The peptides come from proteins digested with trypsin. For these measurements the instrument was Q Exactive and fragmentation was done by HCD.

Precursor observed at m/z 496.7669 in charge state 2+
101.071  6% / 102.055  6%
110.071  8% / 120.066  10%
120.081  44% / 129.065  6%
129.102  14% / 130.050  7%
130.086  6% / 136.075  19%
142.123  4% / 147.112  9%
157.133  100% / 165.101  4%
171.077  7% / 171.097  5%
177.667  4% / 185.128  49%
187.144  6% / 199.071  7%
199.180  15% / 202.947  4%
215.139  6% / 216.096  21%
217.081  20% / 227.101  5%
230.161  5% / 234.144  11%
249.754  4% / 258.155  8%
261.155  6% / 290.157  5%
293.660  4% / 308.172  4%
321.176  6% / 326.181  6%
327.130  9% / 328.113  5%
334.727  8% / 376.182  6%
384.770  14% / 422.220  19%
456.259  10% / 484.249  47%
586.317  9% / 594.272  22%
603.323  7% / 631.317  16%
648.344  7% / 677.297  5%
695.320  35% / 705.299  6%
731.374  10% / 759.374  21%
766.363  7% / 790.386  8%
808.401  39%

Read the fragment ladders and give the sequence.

The precursor is at m/z 496.7669, its charge is 2+, and its neutral mass is 991.519 Da.

y ions read from the C-terminal end; the starting point is water plus a proton (19.018):
y1 147.112: +128.094 = K
y2 234.144: +87.032 = S
y3 321.176: +87.032 = S
y4 422.220: +101.044 = T
y6 594.272: +172.052 = a gap that may be D + G (this step gives no order)
y7 695.320: +101.048 = T
y8 808.401: +113.081 = L/I
Mass difference, last y ion to MH+: 184.13 = a gap that may be A + L/I (this step gives no order)

Together the steps give [184.13]LT[172.052]TSSK, with each open stretch written as its mass. L is written for L/I.

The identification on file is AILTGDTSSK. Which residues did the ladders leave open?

AI weighs 184.121, for the gap of 184.13.
GD weighs 172.048, for the gap of 172.052.
Whole peptide: calculated 991.519 Da, measured 991.519.

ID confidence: 99%
Ion assignments: y1-H2O (129.102), y1-NH3 (130.086), y1 (147.112), a2 (157.133), b2 (185.128), int. LT-CO (187.144), int. DT-H2O (199.071), int. LT (215.139), int. DT (217.081), y2 (234.144), y3 (321.176), y4 (422.220), y6 (594.272), y7 (695.320), y8-H2O (790.386), y8 (808.401)